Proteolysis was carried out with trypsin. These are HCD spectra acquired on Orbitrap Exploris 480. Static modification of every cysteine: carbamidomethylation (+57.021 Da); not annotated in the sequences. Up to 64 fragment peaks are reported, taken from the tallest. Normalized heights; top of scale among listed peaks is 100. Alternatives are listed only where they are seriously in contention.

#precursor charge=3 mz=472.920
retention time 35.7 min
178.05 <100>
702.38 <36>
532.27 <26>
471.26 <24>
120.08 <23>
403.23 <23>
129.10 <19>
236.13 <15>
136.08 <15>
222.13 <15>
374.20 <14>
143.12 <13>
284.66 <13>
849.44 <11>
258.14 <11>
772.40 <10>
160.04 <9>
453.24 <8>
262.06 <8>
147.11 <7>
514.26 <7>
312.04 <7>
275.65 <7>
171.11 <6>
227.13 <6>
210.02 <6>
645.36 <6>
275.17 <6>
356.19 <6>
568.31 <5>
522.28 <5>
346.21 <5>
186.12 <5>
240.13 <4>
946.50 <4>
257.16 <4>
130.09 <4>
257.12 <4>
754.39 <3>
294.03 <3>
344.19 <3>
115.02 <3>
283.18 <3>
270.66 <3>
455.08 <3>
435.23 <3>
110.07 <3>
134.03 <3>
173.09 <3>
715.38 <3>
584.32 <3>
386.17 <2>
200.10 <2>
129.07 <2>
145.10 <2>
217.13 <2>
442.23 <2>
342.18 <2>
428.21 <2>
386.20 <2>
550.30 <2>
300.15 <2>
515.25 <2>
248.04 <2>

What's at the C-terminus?
That is lysine (K).

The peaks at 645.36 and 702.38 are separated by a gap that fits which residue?
With a residue mass of 57.02, glycine (G) matches the gap of 57.02.

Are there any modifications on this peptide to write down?
No, there is none to report.

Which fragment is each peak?
y(1) +K 147.11
y(2) +Q 275.17
y(3) +A 346.21
y(4) +G 403.23
y(5) +E 532.27
y(6) +L 645.36
y(7) +G 702.38
y(8) +F 849.44
y(9) +P 946.50
y(10)^2+ +P 522.28
b(2) +GK 186.12
b(4) +TS 374.20
b(5) +P 471.26
b(5)^2+ 236.13
b(6) +P 568.31
b(6)^2+ 284.66
b(7) +F 715.38
b(8) +G 772.40
y(1)-H2O 129.10
y(1)-NH3 130.09
y(2)-H2O 257.16
y(2)-NH3 258.14
y(4)-NH3 386.20
y(5)-H2O 514.26
b(4)-H2O 356.19
b(5)-H2O 453.24
b(5)-H2O^2+ 227.13
b(6)-H2O 550.30
b(6)-H2O^2+ 275.65
b(8)-H2O 754.39
int(GA) 129.07
int(GL-CO) 143.12
int(GL) 171.11
int(AQ) 200.10
int(GAQ) 257.12
int(GLE) 300.15
int(PPF) 342.18
int(EGAQ) 386.17
immonium F 120.08

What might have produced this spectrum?
GKTSPPFGLEGAQK 99%

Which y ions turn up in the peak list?
y1, y2, y3, y4, y5, y6, y7, y8, y9 and y10.

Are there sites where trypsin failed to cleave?
1, C-terminal to K2.

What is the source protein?
Jacalin-type lectin domain-containing protein (HID58_043530, A0ABQ8BHS9, Brassica napus), residues 259 to 272 (other genes whose proteins hold it: 3).

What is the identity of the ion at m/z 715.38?
m/z 715.38 is identified as b(7), representing the first 7 residues (GKTSPPF), charge 1+.